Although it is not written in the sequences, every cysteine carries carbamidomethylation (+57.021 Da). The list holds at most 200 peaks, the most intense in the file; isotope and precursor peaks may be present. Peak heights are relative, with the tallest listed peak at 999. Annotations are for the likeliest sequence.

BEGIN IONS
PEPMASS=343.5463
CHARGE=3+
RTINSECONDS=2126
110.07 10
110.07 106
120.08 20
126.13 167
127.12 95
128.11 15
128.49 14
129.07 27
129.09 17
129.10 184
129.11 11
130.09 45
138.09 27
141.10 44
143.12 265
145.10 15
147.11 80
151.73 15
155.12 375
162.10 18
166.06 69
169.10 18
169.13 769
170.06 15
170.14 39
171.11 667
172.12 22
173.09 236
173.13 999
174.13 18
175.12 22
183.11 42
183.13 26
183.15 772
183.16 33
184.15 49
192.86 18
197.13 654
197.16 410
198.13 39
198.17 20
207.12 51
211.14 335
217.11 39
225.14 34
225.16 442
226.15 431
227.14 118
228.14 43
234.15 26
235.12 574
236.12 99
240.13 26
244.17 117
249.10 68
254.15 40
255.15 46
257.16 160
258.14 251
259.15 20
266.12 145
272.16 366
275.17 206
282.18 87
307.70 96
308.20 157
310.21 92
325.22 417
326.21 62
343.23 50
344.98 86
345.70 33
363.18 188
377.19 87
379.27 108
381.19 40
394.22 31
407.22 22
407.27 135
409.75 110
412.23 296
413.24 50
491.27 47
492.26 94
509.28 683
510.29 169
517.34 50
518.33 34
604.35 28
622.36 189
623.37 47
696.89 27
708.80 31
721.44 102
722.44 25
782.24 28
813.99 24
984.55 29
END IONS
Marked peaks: [(147.11, "y1 +K"), (275.17, "y2 +Q"), (138.09, "y2++"), (412.23, "y3 +H"), (509.28, "y4 +P"), (255.15, "y4++"), (622.36, "y5 +I"), (721.44, "y6 +V"), (409.75, "y7++ +P"), (211.14, "b2 +PL"), (308.20, "b3 +P"), (407.27, "b4 +V"), (129.10, "y1-H2O"), (130.09, "y1-NH3"), (257.16, "y2-H2O"), (258.14, "y2-NH3"), (394.22, "y3-H2O"), (491.27, "y4-H2O"), (492.26, "y4-NH3"), (183.15, "a2"), (379.27, "a4"), (310.21, "int. LPV"), (363.18, "int. PHQ"), (110.07, "imm H"), (184.15, "a2 13C"), (259.15, "y2-NH3 13C"), (413.24, "y3 13C"), (510.29, "y4 13C"), (623.37, "y5 13C"), (722.44, "y6 13C")]
Ranked matches:
#1 PLPVIPHQK 99%
PTMs: none
Chemical formula: C49H81N13O11
Calculated monoisotopic mass: 1027.6179 Da
Intensity explained: 35%
Cleavages seen: 7 of 8
Observed mass: 1027.617 Da
Residues the ladder does not order: P1-L2

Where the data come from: Sample source (organism): Homo sapiens. The peptide ions were fragmented by HCD.